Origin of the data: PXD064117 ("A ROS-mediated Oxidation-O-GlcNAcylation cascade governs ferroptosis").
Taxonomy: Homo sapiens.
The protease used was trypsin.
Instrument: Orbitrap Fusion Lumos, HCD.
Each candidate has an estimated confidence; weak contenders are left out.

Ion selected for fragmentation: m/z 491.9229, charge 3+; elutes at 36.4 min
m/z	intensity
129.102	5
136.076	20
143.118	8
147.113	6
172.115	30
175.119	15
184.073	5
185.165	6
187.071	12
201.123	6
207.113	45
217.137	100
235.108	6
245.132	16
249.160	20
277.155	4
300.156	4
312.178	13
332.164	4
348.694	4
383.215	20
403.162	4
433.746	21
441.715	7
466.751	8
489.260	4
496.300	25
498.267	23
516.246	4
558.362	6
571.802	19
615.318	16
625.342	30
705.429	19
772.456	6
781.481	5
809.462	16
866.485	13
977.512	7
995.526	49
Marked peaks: y1 at 175.119; int Q[+0.9840]G at 187.071; int LS at 201.123; int SF-CO at 207.113; a2 at 217.137; int SF at 235.108; b2 at 245.132; int Q[+0.9840]GL at 300.156; y2 at 312.178; b3 at 332.164; y6^2 at 348.694; y3 at 383.215; y8^2 at 433.746; y9-H2O^2 at 489.260; y4 at 496.300; y9^2 at 498.267; y10^2 at 571.802; y11^2 at 615.318; y5 at 625.342; y7 at 809.462; y8 at 866.485; y9-H2O at 977.512; y9 at 995.526
Candidate: MLSFQ[+0.9840]GLAELAHR (very high, 99%)
Theoretical neutral mass: 1472.7446 Da; Backbone bonds with an ion: 11 of 12; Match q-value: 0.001; From protein: UDP-N-acetylglucosamine--peptide N-acetylglucosaminyltransferase 110 kDa subunit (OGT, O15294); Residues: 18-30